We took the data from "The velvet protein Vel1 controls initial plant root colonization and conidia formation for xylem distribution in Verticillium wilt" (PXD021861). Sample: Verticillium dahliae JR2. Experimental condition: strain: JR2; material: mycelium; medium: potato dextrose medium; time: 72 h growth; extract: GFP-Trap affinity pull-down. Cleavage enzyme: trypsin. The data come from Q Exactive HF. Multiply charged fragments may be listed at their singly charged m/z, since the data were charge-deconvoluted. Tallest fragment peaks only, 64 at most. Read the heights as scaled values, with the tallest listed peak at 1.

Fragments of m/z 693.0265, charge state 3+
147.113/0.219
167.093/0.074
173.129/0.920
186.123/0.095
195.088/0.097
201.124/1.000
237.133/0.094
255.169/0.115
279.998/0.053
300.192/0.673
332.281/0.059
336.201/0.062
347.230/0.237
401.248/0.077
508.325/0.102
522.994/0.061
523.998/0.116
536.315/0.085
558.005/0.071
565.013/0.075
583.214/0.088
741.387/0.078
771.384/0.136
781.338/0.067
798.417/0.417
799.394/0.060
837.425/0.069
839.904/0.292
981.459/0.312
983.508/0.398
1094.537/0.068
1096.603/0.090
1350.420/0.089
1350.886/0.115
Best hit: TVVVHGGTDDLGKGGHAESLK
Estimated confidence: 0.99
Modifications: none; Molecular formula: C88H145N27O31; Mass error: -1.1 ppm; Intensity explained: 83%; Protein match: Superoxide dismutase [Cu-Zn] (BJF96_g5257, A0A2J8E0L2); Protein's organism: Verticillium dahliae; Observed mass: 2076.058 Da
Peak labels: 147.113 = y1, 347.230 = y3, 741.387 = y7, 798.417 = y8, 983.508 = y10, 1096.603 = y11, 771.384 = y16++, 839.904 = y17++, 201.124 = b2, 300.192 = b3, 536.315 = b5, 981.459 = b10, 1094.537 = b11, 173.129 = a2, 508.325 = a5, 167.093 = HG-CO internal, 186.123 = GK internal, 195.088 = HG internal, 237.133 = VH internal, 336.201 = VVH internal